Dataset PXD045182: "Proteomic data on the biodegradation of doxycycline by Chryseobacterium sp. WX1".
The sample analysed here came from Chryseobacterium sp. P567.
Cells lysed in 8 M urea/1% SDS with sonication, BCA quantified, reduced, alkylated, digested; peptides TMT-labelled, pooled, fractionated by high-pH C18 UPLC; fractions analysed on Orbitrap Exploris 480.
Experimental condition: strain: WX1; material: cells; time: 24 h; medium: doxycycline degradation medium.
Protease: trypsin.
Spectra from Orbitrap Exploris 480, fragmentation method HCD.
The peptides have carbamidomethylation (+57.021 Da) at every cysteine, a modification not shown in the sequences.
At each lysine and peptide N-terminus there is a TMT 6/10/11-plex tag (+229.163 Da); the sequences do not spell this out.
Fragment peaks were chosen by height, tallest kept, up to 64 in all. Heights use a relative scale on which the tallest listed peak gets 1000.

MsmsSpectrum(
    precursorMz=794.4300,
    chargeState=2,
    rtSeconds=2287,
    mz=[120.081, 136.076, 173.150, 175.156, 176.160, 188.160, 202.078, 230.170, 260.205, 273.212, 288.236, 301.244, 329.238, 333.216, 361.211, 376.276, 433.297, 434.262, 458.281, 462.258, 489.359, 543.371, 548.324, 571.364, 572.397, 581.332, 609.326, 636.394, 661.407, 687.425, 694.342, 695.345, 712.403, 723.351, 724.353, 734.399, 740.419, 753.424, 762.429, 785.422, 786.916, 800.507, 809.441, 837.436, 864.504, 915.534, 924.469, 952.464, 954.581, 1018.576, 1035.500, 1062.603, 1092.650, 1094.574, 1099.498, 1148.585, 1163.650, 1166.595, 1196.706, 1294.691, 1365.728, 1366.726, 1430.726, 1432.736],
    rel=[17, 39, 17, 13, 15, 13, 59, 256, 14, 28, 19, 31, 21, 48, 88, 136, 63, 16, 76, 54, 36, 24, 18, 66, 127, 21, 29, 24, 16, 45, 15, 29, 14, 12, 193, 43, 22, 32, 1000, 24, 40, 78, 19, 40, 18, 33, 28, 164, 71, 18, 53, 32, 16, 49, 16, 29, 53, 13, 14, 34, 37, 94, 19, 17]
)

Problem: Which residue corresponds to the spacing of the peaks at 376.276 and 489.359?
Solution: Measured gap 113.083 versus residue mass 113.084: a match to leucine or isoleucine (L/I).

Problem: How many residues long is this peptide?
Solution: It contains 9 residues.

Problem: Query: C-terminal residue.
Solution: Lysine, i.e. K.

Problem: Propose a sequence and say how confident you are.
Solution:
* MTFDIDM(+15.99)IK (99%)

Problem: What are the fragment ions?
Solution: y1 at 376.276, y2 at 489.359, y3 at 636.394, y5 at 864.504, b1 at 361.211, b2 at 462.258, b3 at 609.326, b4 at 724.353, b5 at 837.436, b6 at 952.464, b7 at 1099.498, y3-CH4SO at 572.397, y4-CH4SO at 687.425, y4-NH3 at 734.399, y5-CH4SO at 800.507, y6-CH4SO at 915.534, y7-CH4SO at 1062.603, y8-CH4SO at 1163.650, b7-CH4SO at 1035.500, b8-CH4SO at 1148.585, a1 at 333.216, a2 at 434.262, a3 at 581.332, a5 at 809.441, a6 at 924.469, p-CH4SO++ at 762.429, p-H2O++ at 785.422, imm F at 120.081, whole tag at 230.170